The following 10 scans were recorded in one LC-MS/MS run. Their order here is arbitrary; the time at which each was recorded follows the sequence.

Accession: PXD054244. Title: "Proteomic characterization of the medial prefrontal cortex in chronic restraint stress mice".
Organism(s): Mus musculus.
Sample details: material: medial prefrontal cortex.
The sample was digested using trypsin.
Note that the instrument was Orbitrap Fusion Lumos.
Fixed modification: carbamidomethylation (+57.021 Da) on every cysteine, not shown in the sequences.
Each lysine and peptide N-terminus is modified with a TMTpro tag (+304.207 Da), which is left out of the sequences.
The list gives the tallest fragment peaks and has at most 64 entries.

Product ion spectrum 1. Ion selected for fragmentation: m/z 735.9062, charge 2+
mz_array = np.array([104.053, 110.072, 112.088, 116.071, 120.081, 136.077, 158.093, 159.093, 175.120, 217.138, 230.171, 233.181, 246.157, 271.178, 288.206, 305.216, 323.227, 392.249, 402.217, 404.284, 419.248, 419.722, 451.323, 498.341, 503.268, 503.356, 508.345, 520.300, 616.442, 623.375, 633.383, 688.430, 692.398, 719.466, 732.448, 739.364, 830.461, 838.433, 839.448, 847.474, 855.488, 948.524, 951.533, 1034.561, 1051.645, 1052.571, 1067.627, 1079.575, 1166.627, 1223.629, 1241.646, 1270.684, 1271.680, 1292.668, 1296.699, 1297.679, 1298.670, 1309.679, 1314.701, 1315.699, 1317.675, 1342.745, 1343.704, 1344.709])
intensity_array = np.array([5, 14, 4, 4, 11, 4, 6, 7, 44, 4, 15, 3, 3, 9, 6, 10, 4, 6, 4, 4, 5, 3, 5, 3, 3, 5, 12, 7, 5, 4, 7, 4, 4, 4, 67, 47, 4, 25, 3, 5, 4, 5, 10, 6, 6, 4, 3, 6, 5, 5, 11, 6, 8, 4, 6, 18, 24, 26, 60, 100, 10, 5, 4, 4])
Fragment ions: 175.120 (y1 +R); 288.206 (y2 +L); 419.248 (y3 +M); 520.300 (y4 +T); 633.383 (y5 +L); 732.448 (y6 +V); 847.474 (y7 +D); 948.524 (y8 +T); 1079.575 (y9 +M); 392.249 (b1 +S); 739.364 (b4 +MTD); 838.433 (b5 +V); 951.533 (b6 +L); 1052.571 (b7 +T); 1296.699 (b9 +ML); 158.093 (y1-17); 271.178 (y2-17); 402.217 (y3-17); 503.268 (y4-17); 830.461 (y7-17); 1034.561 (b7-18); 104.053 (M immonium); 112.088 (R-17 immonium); 305.216 (cleaved tag)
Suggested sequence: SMTDVLTMLR
Confidence in the match: almost certain, 99%
Recorded at 53.8 min

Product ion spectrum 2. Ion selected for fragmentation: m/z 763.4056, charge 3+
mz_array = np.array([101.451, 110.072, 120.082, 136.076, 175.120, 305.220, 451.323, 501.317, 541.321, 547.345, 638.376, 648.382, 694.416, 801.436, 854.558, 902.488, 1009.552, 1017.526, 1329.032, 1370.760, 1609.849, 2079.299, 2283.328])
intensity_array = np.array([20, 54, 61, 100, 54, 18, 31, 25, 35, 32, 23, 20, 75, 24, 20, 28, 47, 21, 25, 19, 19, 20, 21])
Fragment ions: 175.120 (y1 +R); 501.317 (y5); 638.376 (y6 +H); 801.436 (y7 +Y); 902.488 (y8 +T); 1017.526 (y9 +D); 547.345 (b2 +EL); 694.416 (b3 +F); 1009.552 (b6 +ISD); 110.072 (H immonium); 120.082 (F immonium); 136.076 (Y immonium)
Suggested sequence: ELFISDYVDTYHAAALR
Confidence in the match: almost certain, 99%
Recorded at 49.2 min

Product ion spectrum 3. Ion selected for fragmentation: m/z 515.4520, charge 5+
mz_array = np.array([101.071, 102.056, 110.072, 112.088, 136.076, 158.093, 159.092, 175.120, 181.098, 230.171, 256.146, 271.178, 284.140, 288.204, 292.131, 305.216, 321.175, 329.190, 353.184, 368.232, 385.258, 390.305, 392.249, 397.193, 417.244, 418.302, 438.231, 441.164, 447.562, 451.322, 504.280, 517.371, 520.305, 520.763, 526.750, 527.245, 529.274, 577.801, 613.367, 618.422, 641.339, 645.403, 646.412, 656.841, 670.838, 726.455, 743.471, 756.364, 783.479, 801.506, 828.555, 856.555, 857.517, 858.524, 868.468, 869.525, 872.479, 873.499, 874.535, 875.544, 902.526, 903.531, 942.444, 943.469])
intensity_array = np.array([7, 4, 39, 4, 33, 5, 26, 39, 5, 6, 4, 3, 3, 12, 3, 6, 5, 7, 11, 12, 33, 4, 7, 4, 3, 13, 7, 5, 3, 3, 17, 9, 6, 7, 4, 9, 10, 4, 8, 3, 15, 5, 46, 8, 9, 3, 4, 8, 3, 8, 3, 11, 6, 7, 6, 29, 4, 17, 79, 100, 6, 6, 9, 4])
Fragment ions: 175.120 (y1 +R); 288.204 (y2 +L); 417.244 (y3 +E); 504.280 (y4 +S); 641.339 (y5 +H); 321.175 (y5^2); 756.364 (y6 +D); 942.444 (y7 +W); 392.249 (b1 +S); 520.305 (b2 +Q); 329.190 (b3^2 +H); 529.274 (b6^2 +ERD); 353.184 (b6^3); 577.801 (b7^2 +P); 670.838 (b8^2 +W); 447.562 (b8^3); 158.093 (y1-17); 271.178 (y2-17); 526.750 (y8-18^2); 527.245 (y8-17^2); 520.763 (b6-17^2); 101.071 (Q immonium); 102.056 (E immonium); 110.072 (H immonium); 112.088 (R-17 immonium); 136.076 (Y immonium); 159.092 (W immonium); 305.216 (cleaved tag)
Suggested sequence: SQHERDPWYQWDHSELR
Confidence in the match: almost certain, 99%
Recorded at 33.5 min

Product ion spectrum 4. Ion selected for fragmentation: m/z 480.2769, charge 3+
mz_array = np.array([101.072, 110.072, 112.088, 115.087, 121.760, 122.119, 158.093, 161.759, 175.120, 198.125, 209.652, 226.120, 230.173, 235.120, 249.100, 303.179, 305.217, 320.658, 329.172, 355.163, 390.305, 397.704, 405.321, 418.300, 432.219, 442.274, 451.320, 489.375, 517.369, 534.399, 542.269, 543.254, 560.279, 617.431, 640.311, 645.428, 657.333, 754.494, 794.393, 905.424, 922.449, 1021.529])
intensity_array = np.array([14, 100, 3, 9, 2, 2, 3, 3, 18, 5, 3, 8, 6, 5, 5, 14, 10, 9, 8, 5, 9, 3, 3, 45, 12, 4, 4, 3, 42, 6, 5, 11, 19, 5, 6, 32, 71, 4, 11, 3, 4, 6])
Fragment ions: 175.120 (y1 +R); 303.179 (y3 +GA); 432.219 (y4 +E); 560.279 (y5 +Q); 657.333 (y6 +P); 329.172 (y6^2); 794.393 (y7 +H); 397.704 (y7^2); 922.449 (y8 +Q); 1021.529 (y9 +V); 418.300 (b1 +L); 517.369 (b2 +V); 645.428 (b3 +Q); 158.093 (y1-17); 542.269 (y5-18); 543.254 (y5-17); 640.311 (y6-17); 320.658 (y6-17^2); 905.424 (y8-17); 390.305 (a1); 489.375 (a2); 617.431 (a3); 198.125 (internal PQ-28); 226.120 (internal PQ); 235.120 (internal HP); 355.163 (internal PQE); 101.072 (Q immonium); 110.072 (H immonium); 112.088 (R-17 immonium); 305.217 (cleaved tag)
Suggested sequence: LVQHPQEGAR
Confidence in the match: almost certain, 99%
Recorded at 20.3 min

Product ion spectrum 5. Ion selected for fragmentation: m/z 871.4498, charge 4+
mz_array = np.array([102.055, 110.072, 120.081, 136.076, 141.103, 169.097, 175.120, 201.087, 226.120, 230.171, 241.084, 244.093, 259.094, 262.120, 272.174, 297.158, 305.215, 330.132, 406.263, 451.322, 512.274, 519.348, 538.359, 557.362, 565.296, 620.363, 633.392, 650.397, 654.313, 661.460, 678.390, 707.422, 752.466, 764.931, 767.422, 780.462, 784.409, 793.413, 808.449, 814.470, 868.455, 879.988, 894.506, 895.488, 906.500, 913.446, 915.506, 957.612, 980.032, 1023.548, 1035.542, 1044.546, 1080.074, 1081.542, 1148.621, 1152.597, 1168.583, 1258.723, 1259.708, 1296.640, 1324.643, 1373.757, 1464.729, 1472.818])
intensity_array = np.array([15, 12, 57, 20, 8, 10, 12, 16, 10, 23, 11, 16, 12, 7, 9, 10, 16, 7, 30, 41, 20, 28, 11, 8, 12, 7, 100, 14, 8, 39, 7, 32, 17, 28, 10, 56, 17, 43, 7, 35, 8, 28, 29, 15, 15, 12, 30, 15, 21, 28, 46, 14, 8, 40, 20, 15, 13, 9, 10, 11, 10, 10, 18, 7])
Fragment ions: 451.322 (y1 +K); 661.460 (y3 +PL); 957.612 (y6 +PAQ); 557.362 (y7^2 +R); 650.397 (y8^2 +W); 707.422 (y9^2 +N); 764.931 (y10^2 +D); 814.470 (y11^2 +V); 879.988 (y12^2 +M); 915.506 (y13^2 +A); 980.032 (y14^2 +E); 1044.546 (y15^2 +E); 1080.074 (y16^2 +A); 406.263 (b1 +T); 519.348 (b2 +L); 633.392 (b3 +N); 780.462 (b4 +F); 894.506 (b5 +N); 1023.548 (b6 +E); 1152.597 (b7 +E); 1324.643 (b9 +GD); 906.500 (y13-18^2); 1035.542 (y15-18^2); 752.466 (a4); 1296.640 (a9); 141.103 (internal PA-28); 169.097 (internal PA); 201.087 (internal AE); 226.120 (internal QP); 241.084 (internal EE-18); 244.093 (internal NE); 259.094 (internal EE); 262.120 (internal NF); 297.158 (internal PAQ); 330.132 (internal AEE); 102.055 (E immonium); 120.081 (F immonium); 305.215 (cleaved tag)
Suggested sequence: TLNFNEEGDAEEAMVDNWRPAQPLK
Confidence in the match: almost certain, 99%
Recorded at 49.2 min

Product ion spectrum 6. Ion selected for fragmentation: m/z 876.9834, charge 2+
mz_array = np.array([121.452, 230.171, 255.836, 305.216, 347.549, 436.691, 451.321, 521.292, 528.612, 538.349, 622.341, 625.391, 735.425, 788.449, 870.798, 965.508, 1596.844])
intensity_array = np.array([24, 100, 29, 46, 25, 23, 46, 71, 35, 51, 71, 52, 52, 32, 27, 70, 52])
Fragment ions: 451.321 (y1 +K); 538.349 (y2 +S); 625.391 (y3 +S); 788.449 (y4 +Y); 521.292 (b2 +TD); 622.341 (b3 +T); 735.425 (b4 +L); 965.508 (b6 +TE); 305.216 (cleaved tag)
Suggested sequence: TDTLTEYSSK
Confidence in the match: almost certain, 99%
Recorded at 32.9 min

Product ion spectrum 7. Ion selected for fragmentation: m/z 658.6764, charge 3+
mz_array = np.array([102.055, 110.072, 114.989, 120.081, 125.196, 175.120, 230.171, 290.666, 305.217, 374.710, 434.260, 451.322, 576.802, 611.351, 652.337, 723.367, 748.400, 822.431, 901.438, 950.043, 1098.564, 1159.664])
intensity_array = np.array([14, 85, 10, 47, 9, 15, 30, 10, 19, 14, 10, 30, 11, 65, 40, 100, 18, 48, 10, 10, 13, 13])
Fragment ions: 451.322 (y1 +K); 611.351 (y2 +C); 748.400 (y3 +H); 374.710 (y3^2); 576.802 (y6^2 +FEQ); 434.260 (b1 +E); 652.337 (b3 +SM); 723.367 (b4 +A); 822.431 (b5 +V); 1098.564 (b7 +FE); 102.055 (E immonium); 110.072 (H immonium); 120.081 (F immonium); 305.217 (cleaved tag)
Suggested sequence: ESMAVFEQHCK
Confidence in the match: almost certain, 99%
Recorded at 32.1 min

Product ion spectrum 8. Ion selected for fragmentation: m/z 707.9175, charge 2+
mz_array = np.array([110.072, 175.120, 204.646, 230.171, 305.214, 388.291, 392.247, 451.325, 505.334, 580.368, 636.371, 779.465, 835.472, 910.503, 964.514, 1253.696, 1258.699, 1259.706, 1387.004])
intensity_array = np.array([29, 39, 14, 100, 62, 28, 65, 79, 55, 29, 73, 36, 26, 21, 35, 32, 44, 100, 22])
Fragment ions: 451.325 (y1 +K); 580.368 (y2 +E); 779.465 (y4 +AQ); 910.503 (y5 +M); 392.247 (b1 +S); 505.334 (b2 +L); 636.371 (b3 +M); 835.472 (b5 +AQ); 964.514 (b6 +E); 305.214 (cleaved tag)
Suggested sequence: SLMAQEK
Confidence in the match: almost certain, 98%
Recorded at 29.8 min

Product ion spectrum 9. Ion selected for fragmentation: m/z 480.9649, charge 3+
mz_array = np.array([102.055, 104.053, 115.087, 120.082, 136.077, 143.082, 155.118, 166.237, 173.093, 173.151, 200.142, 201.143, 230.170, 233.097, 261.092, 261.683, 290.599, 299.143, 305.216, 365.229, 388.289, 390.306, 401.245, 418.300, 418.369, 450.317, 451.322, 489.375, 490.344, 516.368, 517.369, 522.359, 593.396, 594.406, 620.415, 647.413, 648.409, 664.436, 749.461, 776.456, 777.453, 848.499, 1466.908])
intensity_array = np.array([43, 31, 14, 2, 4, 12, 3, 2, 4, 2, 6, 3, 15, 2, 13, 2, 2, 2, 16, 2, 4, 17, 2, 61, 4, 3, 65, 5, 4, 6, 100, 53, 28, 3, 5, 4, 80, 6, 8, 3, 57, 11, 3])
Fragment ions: 451.322 (y1 +K); 522.359 (y2 +A); 261.683 (y2^2); 593.396 (y3 +A); 664.436 (y4 +A); 418.300 (b1 +I); 517.369 (b2 +V); 648.409 (b3 +M); 777.453 (b4 +E); 647.413 (y4-17); 776.456 (y5-17); 390.306 (a1); 489.375 (a2); 620.415 (a3); 749.461 (a4); 115.087 (internal AA-28); 143.082 (internal AA); 233.097 (internal ME-28); 261.092 (internal ME); 102.055 (E immonium); 104.053 (M immonium); 305.216 (cleaved tag)
Suggested sequence: IVMEAAAK
Confidence in the match: almost certain, 99%
Recorded at 36.1 min

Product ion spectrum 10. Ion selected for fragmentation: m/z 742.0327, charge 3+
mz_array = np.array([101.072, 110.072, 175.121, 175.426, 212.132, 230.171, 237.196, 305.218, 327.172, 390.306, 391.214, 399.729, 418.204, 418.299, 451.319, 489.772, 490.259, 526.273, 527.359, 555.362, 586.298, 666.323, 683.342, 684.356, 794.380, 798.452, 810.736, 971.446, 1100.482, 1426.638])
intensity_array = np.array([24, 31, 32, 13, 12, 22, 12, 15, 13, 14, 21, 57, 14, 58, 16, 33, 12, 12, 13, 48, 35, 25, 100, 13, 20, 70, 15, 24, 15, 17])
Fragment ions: 175.121 (y1 +R); 418.204 (y4 +AGD); 586.298 (y6 +PA); 683.342 (y7 +P); 971.446 (y9 +CQ); 1100.482 (y10 +E); 1426.638 (y13 +PTQ); 418.299 (b1 +L); 555.362 (b2 +H); 798.452 (b4 +QD); 399.729 (b4^2); 666.323 (y7-17); 794.380 (y8-17); 391.214 (b4-17^2); 489.772 (b6-18^2); 490.259 (b6-17^2); 390.306 (a1); 527.359 (a2); 101.072 (Q immonium); 110.072 (H immonium); 305.218 (cleaved tag)
Suggested sequence: LHQDPTQECQPPAAGDR
Confidence in the match: almost certain, 99%
Recorded at 21.6 min